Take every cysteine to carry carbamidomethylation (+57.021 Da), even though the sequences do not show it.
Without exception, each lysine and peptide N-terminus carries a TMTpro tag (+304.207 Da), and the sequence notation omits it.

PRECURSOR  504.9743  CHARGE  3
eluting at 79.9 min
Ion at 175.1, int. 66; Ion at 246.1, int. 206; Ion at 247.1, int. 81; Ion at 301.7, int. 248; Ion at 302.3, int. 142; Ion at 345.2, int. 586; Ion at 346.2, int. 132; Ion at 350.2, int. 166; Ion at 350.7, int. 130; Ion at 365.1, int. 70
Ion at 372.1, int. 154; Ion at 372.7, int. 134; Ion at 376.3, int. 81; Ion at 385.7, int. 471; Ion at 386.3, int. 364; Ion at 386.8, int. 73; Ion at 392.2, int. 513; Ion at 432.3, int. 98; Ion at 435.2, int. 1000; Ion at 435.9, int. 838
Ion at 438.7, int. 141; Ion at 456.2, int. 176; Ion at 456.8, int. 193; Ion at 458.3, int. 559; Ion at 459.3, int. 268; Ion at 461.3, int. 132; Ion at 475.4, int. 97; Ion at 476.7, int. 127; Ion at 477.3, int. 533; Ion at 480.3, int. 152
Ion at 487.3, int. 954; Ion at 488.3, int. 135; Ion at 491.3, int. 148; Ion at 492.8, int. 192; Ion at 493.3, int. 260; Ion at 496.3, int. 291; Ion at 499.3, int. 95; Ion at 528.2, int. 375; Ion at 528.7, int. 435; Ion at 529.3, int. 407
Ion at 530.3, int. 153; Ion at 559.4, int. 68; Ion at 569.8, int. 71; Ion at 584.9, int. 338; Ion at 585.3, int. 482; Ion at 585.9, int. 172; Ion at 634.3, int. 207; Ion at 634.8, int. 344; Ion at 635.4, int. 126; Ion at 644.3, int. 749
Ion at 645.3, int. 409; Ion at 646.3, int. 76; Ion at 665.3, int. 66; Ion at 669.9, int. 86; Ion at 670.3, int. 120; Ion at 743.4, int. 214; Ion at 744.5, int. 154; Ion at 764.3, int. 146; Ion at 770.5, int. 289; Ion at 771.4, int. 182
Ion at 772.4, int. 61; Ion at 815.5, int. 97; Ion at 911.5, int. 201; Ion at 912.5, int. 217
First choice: SLPPAVDAIVAR (near certain)
Modifications: only the fixed ones | Mass error: +1.0 ppm | Explained intensity: 56% | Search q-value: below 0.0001 | From protein: non-specific serine/threonine protein kinase (KY5_4129c, A0A291QCC8) | Observed mass: 1511.901 Da
Peaks accounted for: 175.1 y1; 246.1 y2; 345.2 y3; 372.1 y7(2+); 392.2 b1; 435.2 b6(2+); 456.8 y9(2+); 458.3 y4; 477.3 a2; 487.3 b2-H2O; 488.3 b2-H2O iso1; 492.8 b7(2+); 528.7 b8(2+); 529.3 y5; 530.3 y5 iso1; 585.3 b9(2+); 634.8 b10(2+); 644.3 y6; 645.3 y6 iso1; 669.9 b11(2+); 743.4 y7; 770.5 b5; 771.4 b5 iso1; 911.5 y9

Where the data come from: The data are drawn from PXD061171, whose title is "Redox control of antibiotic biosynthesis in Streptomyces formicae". Species: Streptomyces formicae. Experimental condition: material: whole-cell biomass; medium: SFM agar; time: 5 days growth. The digestion used trypsin. Fragment spectra were generated by CID and measured on Orbitrap Eclipse. The fragment scans are low resolution (about ±0.5 m/z).